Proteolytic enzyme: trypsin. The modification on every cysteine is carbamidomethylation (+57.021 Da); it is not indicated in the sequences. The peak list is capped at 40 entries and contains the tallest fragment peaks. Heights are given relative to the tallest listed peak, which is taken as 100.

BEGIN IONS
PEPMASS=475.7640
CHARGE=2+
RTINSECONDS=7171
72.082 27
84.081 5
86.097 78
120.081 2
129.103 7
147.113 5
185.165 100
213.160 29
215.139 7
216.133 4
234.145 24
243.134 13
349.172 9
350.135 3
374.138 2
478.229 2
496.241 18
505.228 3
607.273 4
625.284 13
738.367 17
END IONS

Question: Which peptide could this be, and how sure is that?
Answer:
* LVIEFDSK (confidence 99%)

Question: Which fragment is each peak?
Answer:
185.165 a2
86.097 immonium L/I
213.160 b2
72.082 immonium V
234.145 y2
496.241 y4
738.367 y6
625.284 y5
243.134 internal IE
349.172 y3
215.139 internal IE-28
129.103 y1-18
84.081 immonium K-17
147.113 y1
216.133 y2-18
607.273 y5-18
505.228 internal IEFD
350.135 internal FDS
120.081 immonium F
478.229 y4-18

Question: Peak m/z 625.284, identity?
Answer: m/z 625.284 represents y5, namely the last 5 residues (EFDSK), charge 1+.

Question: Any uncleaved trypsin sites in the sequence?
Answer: No missed sites.

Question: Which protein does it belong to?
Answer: Putative membrane fusion protein (hefB, O68961, Helicobacter pylori), residues 171 to 178 (shared; other genes: 28).

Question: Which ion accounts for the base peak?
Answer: What appears at m/z 185.165 is a2, namely the first 2 residues (LV), charge 1+, minus CO.